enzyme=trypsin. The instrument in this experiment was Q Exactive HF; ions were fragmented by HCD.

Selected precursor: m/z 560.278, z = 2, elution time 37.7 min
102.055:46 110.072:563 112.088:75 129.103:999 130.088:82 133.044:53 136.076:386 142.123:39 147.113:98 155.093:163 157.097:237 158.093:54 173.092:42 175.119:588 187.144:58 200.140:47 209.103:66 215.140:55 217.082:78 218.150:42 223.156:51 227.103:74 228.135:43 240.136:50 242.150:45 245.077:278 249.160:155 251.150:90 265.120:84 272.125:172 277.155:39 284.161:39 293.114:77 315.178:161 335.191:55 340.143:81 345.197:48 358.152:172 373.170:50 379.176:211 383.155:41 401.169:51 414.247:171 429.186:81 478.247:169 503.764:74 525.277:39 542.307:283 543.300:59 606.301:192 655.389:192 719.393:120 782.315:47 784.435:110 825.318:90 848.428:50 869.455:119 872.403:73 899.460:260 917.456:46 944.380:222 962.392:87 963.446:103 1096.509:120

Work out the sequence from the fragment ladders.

From precursor m/z 560.278 and charge 2+, the neutral mass comes to 1118.541 Da.

Here is the y series, read from the C-terminus and starting from water plus a proton (19.018):
y1 175.119: +156.101 = R
y3 379.176: +204.057 = a gap (could be G + M(+15.99), in either order)
y4 478.247: +99.071 = V
y5 606.301: +128.054 = Q
y6 719.393: +113.092 = L/I
y7 848.428: +129.035 = E
y8 963.446: +115.018 = D
Gap between the last y ion and the whole peptide (MH+): 156.10 = a gap (could be R, or G + V, in either order)

From a start of one proton (1.007), the b ions read from the N-terminal end:
b(n) 157.097: +156.090 = a gap (could be R, or G + V, in either order)
b(n) 272.125: +115.028 = D
b(n) 401.169: +129.044 = E

Putting the steps together: [156.090 Da]DELQV[204.057 Da]R. This is not a full sequence. Read L as L or I.

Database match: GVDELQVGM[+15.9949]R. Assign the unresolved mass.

The gap of 156.090 is GV, calculated 156.090.
The gap of 204.057 is GM[+15.9949], calculated 204.057.
Whole peptide: calculated 1118.539 Da, measured 1118.541.

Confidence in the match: 0.99
Annotation:
175.12 y1
379.18 y3
478.25 y4
606.30 y5
719.39 y6
848.43 y7
963.45 y8
157.10 b2
272.13 b3
401.17 b4
158.09 y1-NH3
315.18 y3-CH4SO
414.25 y4-CH4SO
542.31 y5-CH4SO
655.39 y6-CH4SO
784.44 y7-CH4SO
899.46 y8-CH4SO
383.16 b4-H2O
129.10 a2
373.17 a4
102.06 immonium E
112.09 immonium R-NH3